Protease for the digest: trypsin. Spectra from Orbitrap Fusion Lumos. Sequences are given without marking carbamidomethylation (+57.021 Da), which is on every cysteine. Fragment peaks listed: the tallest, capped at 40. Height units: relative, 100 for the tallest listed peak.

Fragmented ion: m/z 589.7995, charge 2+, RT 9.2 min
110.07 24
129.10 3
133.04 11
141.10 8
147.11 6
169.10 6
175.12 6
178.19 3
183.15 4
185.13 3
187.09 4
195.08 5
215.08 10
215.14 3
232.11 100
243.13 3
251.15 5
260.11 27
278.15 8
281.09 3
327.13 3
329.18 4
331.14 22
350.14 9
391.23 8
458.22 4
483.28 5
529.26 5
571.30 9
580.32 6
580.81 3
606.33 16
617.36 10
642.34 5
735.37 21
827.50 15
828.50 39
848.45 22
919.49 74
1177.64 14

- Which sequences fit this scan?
  CVALESQLMK (0.99)

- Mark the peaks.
  129.10 (y(1)-H2O+), 133.04 (a(1)+), 147.11 (y(1)+), 185.13 (AL internal), 215.14 (LE-CO internal), 232.11 (a(2)+), 243.13 (LE internal), 260.11 (b(2)+), 278.15 (y(2)+), 329.18 (SQL internal), 331.14 (b(3)+), 391.23 (y(3)+), 458.22 (LESQ internal), 606.33 (y(5)+), 735.37 (y(6)+), 848.45 (y(7)+), 919.49 (y(8)+)

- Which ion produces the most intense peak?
  mz=232.11; ion=a(2)+; description=the first 2 residues (CV), charge 1+, minus CO

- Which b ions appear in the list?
  b2 and b3.

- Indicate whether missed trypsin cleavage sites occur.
  No missed cleavages.

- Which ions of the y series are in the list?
  y1, y2, y3, y5, y6, y7 and y8.